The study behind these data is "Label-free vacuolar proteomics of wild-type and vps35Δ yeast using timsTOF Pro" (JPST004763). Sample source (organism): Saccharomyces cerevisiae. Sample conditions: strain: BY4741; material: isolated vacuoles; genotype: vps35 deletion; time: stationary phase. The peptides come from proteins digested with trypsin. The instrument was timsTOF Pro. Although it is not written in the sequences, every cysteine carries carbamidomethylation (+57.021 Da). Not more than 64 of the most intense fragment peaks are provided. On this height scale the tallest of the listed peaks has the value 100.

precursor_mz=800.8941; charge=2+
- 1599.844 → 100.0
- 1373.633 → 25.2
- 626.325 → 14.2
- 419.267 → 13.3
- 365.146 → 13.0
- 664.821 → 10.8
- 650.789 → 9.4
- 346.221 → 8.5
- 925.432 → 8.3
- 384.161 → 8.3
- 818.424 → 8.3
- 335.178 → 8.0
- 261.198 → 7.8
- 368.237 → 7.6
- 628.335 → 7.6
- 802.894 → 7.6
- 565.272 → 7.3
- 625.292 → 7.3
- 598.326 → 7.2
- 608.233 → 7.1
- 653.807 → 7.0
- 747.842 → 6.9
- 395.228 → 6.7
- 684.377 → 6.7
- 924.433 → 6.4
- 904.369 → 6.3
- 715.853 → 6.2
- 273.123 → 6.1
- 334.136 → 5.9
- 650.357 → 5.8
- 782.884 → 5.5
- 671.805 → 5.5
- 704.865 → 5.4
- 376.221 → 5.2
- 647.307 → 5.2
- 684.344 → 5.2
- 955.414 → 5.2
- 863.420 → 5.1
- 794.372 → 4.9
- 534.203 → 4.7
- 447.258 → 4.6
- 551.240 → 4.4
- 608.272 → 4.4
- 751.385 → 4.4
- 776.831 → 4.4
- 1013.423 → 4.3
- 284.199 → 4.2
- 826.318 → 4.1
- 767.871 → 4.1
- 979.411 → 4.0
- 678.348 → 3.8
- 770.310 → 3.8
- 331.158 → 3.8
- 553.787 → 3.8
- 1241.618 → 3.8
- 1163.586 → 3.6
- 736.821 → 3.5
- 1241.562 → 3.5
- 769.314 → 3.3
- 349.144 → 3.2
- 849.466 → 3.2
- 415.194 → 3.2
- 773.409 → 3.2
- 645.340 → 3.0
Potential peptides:
- GILYTESELM(ox)VDSK, probable, 90%
Monoisotopic mass: 1599.7702 Da
Explained intensity: 10%
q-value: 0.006
Observed mass: 1599.774 Da
Order not fixed by the main ion series: G1-I2, T5-E6, S7-K14
Marked peaks:
| m/z | ion |
|---|---|
| 284.199 | b3 |
| 331.158 | y3-H2O |
| 419.267 | a4 |
| 447.258 | b4 |
| 650.789 | y11-NH3²⁺ |
| 715.853 | y12²⁺ |
| 773.409 | y7-CH4SO |
| 924.433 | y8 |